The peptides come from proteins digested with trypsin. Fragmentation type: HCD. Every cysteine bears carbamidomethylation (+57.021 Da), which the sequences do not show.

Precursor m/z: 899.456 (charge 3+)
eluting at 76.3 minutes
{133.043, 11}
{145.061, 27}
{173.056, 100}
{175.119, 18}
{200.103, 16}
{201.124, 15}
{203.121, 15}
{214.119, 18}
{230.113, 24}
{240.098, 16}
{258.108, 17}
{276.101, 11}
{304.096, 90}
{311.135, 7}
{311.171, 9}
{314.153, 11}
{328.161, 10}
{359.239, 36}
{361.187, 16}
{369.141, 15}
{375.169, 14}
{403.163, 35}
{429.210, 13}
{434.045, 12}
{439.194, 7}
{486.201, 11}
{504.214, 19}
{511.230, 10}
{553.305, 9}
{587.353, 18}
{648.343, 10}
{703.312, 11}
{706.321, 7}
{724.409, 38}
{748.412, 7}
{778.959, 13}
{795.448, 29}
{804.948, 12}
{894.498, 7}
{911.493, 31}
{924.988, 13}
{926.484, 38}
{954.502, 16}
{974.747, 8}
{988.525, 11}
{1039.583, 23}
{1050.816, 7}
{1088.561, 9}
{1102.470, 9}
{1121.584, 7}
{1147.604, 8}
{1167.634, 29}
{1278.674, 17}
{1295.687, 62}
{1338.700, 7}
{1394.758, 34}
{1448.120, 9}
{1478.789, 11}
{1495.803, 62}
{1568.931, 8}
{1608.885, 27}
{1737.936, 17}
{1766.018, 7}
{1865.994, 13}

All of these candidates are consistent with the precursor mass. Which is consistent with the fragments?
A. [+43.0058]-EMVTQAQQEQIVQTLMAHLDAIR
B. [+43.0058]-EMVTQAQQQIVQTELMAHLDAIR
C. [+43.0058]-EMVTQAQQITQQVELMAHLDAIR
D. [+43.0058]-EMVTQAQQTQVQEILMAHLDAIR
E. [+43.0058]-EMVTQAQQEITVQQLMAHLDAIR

[+43.0058]-EMVTQAQQEITVQQLMAHLDAIR, labeled E.

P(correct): 0.99
Fragment ions: 145.061 a1; 173.056 b1; 175.119 y1; 200.103 internal-QA; 201.124 internal-VT; 230.113 internal-TQ; 240.098 internal-QE-H2O; 258.108 internal-QE; 276.101 a2; 304.096 b2; 328.161 internal-QAQ; 359.239 y3; 375.169 a3; 403.163 b3; 429.210 internal-TQAQ; 486.201 b4-H2O; 504.214 b4; 587.353 y5; 648.343 y11²⁺; 703.312 b6; 724.409 y6; 748.412 y13²⁺; 795.448 y7; 804.948 y14²⁺; 924.988 y16-NH3²⁺; 926.484 y8; 988.525 y17-H2O²⁺; 1039.583 y9; 1088.561 y19-NH3²⁺; 1147.604 y20²⁺; 1167.634 y10; 1278.674 y11-NH3; 1295.687 y11; 1394.758 y12; 1478.789 y13-NH3; 1495.803 y13; 1608.885 y14; 1737.936 y15; 1865.994 y16